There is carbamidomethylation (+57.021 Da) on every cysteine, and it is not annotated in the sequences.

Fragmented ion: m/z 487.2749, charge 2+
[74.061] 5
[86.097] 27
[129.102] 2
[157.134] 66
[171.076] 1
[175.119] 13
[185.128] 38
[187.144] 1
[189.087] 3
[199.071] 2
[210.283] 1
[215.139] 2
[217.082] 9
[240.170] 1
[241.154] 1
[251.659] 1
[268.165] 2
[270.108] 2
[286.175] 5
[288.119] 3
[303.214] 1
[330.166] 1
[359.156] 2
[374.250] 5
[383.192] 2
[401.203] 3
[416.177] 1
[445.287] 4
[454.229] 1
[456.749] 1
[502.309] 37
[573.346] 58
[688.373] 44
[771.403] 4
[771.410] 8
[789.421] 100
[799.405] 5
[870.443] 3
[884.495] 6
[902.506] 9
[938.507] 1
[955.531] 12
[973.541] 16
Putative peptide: ALTDAGAAKR (0.99)
Chemical formula: C40H72N14O14; Precursor mass error: +0.0 ppm; Cleavages seen: 9 of 9; Organism: Candidatus Nitrosocaldus; Measured neutral mass: 972.535 Da; Order not fixed by the main ion series: none
Assigned peaks: 789.421 y8, 157.134 a2, 573.346 y6, 688.373 y7, 185.128 b2, 502.309 y5, 86.097 imm L/I, 973.541 p, 175.119 y1, 217.082 internal-TD, 902.506 y9, 771.410 y8-H2O, 884.495 y9-H2O, 286.175 b3, 374.250 y3, 74.061 imm T, 445.287 y4, 401.203 b4, 288.119 internal-TDA, 189.087 internal-TD-CO, 383.192 b4-H2O, 215.139 internal-LT, 268.165 b3-H2O, 270.108 internal-TDA-H2O, 199.071 internal-TD-H2O, 187.144 internal-LT-CO, 303.214 y2, 330.166 internal-LTD, 251.659 y5++, 454.229 b5-H2O

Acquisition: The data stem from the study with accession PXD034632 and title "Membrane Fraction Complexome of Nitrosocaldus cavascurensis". Biological source: Candidatus Nitrosocaldus cavascurensis. Conditions of this sample: material: cell membrane fraction; medium: freshwater medium with 1 mM ammonium chloride and 1 mM pyruvate; setting: bioreactor batch culture at 68 °C, pH 7.0; extract: n-dodecyl-beta-D-maltoside solubilized membrane proteins, blue-native PAGE gel bands. For digestion, trypsin was used. Spectra were acquired on Q Exactive HF. Note that fragments of known charge are reported as if singly charged.